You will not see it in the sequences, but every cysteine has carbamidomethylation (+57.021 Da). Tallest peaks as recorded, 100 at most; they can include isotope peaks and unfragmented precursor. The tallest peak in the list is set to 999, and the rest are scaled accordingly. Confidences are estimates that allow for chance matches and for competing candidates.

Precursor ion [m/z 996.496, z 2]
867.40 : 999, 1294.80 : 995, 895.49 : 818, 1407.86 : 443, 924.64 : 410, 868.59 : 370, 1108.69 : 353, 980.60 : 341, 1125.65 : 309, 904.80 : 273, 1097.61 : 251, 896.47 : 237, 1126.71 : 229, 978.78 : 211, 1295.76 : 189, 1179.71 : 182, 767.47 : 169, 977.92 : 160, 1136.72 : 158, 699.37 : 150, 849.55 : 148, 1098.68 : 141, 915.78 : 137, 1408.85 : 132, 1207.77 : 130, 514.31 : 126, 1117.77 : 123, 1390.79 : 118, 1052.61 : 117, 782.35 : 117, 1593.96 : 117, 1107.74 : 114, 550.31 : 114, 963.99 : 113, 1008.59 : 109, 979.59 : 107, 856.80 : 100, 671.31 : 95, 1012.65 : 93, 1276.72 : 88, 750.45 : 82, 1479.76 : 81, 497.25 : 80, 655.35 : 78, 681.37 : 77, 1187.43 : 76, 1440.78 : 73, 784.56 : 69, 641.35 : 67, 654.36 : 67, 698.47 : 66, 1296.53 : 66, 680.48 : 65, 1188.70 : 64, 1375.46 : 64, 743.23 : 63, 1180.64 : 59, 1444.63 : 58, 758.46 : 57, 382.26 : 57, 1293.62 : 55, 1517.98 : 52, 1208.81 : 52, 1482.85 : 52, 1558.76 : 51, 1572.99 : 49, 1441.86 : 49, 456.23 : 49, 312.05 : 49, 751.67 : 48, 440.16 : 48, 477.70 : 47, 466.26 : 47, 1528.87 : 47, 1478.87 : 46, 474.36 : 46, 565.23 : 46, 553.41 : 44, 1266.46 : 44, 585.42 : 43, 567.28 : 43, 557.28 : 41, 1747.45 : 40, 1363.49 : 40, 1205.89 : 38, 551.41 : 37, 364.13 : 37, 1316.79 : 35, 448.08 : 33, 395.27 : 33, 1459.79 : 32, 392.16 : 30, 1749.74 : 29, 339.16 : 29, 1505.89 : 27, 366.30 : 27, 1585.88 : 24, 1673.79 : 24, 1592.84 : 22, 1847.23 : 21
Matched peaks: none made
Best hit: unassigned

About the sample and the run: Sample species: Populus tremula x Populus alba. The sample: strain: INRA 717-1B4; material: leaf; extract: chitin bead affinity pull-down, SDS-PAGE gel slice in-gel tryptic digest. Digestion was done with trypsin. These spectra were measured on LTQ Orbitrap Velos. Low-resolution MS/MS; allow 0.5 m/z on fragment masses.